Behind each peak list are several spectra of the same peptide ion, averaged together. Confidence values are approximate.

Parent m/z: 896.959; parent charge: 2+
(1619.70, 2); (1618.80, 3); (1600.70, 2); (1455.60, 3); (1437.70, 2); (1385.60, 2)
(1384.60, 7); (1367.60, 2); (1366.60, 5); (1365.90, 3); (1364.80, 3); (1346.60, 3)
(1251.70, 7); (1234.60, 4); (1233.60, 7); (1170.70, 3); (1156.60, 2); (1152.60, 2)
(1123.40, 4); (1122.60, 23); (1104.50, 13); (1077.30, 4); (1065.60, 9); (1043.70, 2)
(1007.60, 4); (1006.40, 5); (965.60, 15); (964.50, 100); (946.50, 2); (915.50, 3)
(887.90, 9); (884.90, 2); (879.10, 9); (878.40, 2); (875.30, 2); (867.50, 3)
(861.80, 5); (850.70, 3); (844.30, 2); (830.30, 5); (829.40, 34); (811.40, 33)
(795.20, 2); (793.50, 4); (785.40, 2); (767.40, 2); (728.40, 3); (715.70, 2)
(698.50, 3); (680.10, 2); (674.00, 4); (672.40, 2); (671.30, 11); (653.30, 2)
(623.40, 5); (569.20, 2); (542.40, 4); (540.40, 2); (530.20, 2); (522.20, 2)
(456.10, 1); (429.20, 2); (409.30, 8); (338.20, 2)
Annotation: 338.20 y2, 409.30 y3, 522.20 y4, 623.40 y5, 867.50 y7, 964.50 y8, 1065.60 y9, 1122.60 y10, 1251.70 y11, 1364.80 y12, 429.20 b4, 542.40 b5, 671.30 b6, 728.40 b7, 829.40 b8, 1170.70 b11, 1384.60 b13, 1618.80 b15, 946.50 y8-H2O, 1104.50 y10-H2O, 1233.60 y11-H2O, 653.30 b6-H2O, 811.40 b8-H2O, 1152.60 b11-H2O, 1437.70 b14-H2O, 887.90 precursor-H2O++, 672.40 b6 isotope, 830.30 b8 isotope, 965.60 y8 isotope, 1123.40 y10 isotope, 1385.60 b13 isotope, 1619.70 b15 isotope
Rank 1: ADLELEGTPPFTIAYR (high)
Monoisotopic mass: 1791.9043 Da | Bonds covered: 11 of 15 | Protein match: Nucleoporin pom152 (pom152, O94385) | Stretches of unproven order: A1-E4, P10-F11

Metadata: The analysed material came from Schizosaccharomyces pombe. The peptide ions were fragmented by CID. Fragment masses are of low resolution, good to about 0.5 m/z.